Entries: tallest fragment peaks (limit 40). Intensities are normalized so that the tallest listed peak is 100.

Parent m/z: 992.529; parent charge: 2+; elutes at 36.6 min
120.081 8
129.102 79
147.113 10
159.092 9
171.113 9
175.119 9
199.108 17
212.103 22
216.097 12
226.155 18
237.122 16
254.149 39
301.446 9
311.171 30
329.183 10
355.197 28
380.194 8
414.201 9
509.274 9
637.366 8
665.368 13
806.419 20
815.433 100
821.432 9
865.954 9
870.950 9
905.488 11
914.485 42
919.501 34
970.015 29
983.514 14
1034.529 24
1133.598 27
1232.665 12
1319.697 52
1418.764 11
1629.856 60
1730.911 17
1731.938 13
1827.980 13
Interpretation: (+57.02)-VPTPNVSVVDLTC(+57.02)RLEK (favoured)
Labelled peaks: a1 129.102, y1 147.113, PT-CO internal 171.113, PT internal 199.108, PN internal 212.103, a2 226.155, b2 254.149, PNV internal 311.171, b3 355.197, PTPNV internal 509.274, y6 806.419, y14²⁺ 815.433, y15²⁺ 865.954, y16²⁺ 914.485, y7 919.501, y8 1034.529, y9 1133.598, y10 1232.665, y11 1319.697, y12 1418.764, y14 1629.856, y15 1730.911

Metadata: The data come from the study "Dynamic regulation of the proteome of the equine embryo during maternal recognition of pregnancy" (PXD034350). Species of origin: Equus caballus. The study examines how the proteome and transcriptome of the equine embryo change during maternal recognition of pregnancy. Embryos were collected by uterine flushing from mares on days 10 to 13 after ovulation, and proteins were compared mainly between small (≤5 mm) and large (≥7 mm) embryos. Proteins were subjected to digestion with trypsin. MS2 spectra: HCD, acquired on Q Exactive HF.